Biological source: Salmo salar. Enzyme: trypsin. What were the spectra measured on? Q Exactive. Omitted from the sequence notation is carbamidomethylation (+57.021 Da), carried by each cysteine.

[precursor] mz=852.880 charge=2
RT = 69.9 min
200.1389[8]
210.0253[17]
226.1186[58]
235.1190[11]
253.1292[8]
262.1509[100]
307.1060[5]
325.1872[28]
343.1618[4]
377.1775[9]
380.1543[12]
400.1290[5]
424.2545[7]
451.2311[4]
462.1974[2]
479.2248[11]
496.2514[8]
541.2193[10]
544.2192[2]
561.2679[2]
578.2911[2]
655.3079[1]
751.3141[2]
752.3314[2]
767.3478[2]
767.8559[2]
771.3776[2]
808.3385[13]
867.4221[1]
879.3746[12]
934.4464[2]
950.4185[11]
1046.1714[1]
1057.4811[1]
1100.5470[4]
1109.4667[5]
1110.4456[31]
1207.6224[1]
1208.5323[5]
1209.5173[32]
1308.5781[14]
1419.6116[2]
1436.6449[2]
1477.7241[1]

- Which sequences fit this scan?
  #1 GNPQVVCAAGGMWN[Deamidated]SR (near certain)

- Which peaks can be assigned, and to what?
  - int PQ, 226.12
- y2, 262.15
- int PQV, 325.19
- y3, 377.18
- b4-17, 380.15
- int PQVV, 424.25
- b5-17, 479.22
- b5, 496.25
- b6-17, 578.29
- y6, 751.31
- y14^2, 767.35
- y14^2 iso1, 767.86
- y7, 808.34
- y8, 879.37
- y9, 950.42
- y10, 1110.45
- y11, 1209.52
- y12, 1308.58
- y13-17, 1419.61
- y13, 1436.64